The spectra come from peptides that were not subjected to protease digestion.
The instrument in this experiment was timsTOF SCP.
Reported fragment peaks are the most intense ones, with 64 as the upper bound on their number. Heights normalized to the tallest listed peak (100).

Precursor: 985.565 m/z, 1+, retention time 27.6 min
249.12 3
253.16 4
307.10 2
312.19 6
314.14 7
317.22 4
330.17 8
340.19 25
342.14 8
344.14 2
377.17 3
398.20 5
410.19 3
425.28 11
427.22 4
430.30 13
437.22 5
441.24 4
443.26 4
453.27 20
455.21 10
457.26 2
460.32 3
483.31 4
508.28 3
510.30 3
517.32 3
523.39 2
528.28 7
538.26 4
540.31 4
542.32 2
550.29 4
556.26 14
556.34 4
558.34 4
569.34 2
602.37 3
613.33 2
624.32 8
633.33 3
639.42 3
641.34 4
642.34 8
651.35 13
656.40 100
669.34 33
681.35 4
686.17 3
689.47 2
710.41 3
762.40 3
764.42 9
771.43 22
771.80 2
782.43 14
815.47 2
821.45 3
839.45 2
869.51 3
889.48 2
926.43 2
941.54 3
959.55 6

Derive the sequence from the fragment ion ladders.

Precursor record: m/z 985.565 | charge 1+ | neutral mass 984.558 Da.

Beginning at water plus a proton (19.018), read the y ions from the C-terminus:
y 317.22: +298.20 = an open gap
y 430.30: +113.08 = L/I
y 656.40: +226.10 = a gap that could be E + P
y 771.43: +115.03 = D
Taking the last y ion from MH+ leaves 214.14 = a gap that could be L/I + T

The b series is read from the N-terminus and starts from a proton (1.007):
b 330.17: +329.16 = an open gap
b 427.22: +97.05 = P
b 556.26: +129.04 = E
b 669.34: +113.08 = L/I
b 782.43: +113.09 = L/I
b 839.45: +57.02 = G
Last b ion to MH+ minus water: 128.10 = K

Combined: (214.14 Da)DPELLGK. These steps give only the mass of each gap. Read L as L or I.

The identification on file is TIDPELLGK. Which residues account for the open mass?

214.14: TI, 214.132 by calculation
Peptide mass: 984.549 Da (calculated).

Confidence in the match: firm
Annotated peaks:
  317.22 y3
  330.17 b3
  340.19 int PEL
  427.22 b4
  430.30 y4
  453.27 int PELL
  455.21 int IDPE
  510.30 int PELLG
  538.26 b5-H2O
  542.32 y5-NH3
  556.26 b5
  651.35 b6-H2O
  656.40 y6
  669.34 b6
  764.42 b7-H2O
  771.43 y7
  782.43 b7
  821.45 b8-H2O
  839.45 b8